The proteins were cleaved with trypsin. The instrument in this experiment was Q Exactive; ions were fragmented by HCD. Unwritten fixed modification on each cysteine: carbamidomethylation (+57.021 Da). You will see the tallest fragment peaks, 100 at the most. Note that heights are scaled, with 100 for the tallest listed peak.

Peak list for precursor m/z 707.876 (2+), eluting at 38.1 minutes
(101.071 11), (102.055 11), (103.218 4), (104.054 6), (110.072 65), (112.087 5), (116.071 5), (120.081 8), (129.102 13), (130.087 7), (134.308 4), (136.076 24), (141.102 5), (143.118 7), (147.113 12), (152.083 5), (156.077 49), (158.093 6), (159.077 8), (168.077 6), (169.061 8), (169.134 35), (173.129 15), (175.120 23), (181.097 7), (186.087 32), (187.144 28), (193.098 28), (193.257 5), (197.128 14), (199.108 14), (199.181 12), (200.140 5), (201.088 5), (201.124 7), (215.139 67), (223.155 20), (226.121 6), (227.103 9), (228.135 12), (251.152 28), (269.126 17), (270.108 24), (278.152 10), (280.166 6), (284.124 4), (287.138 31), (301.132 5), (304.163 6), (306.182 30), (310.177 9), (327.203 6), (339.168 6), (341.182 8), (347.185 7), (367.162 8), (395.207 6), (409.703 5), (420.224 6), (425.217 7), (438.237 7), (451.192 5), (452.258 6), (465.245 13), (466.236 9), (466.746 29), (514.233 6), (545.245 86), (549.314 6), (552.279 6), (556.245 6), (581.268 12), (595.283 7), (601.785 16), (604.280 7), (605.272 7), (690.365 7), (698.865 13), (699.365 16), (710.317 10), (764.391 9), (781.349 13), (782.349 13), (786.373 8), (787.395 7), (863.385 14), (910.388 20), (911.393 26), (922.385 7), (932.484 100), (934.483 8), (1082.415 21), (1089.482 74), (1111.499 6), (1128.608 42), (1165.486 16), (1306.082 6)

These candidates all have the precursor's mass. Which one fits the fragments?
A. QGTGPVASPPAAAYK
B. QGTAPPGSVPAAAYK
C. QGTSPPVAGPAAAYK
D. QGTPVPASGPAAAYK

D fits best.

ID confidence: 99%
Peak annotations:
mz,ion
101.071,a1
129.102,y1-H2O
130.087,y1-NH3
136.076,imm. Y
147.113,y1
158.093,a2
168.077,b2-H2O
169.061,b2-NH3
186.087,b2
226.121,int. GPA
269.126,b3-H2O
270.108,b3-NH3
287.138,b3
310.177,y2
367.162,b4-NH3
409.703,y9-NH3^2+
452.258,y4
465.245,b5-H2O
466.236,b5-NH3
466.746,y10^2+
698.865,p-H2O^2+
699.365,p-NH3^2+
764.391,y8
932.484,y10
1128.608,y12
Looks chimeric with: SISHPESGDPPTMAEGEGYR (3+, m/z 706.31): y1 175.120, b2 201.124, y3 395.207, b4 425.217, y5 581.268, y6 710.317, y7 781.349, b9 910.388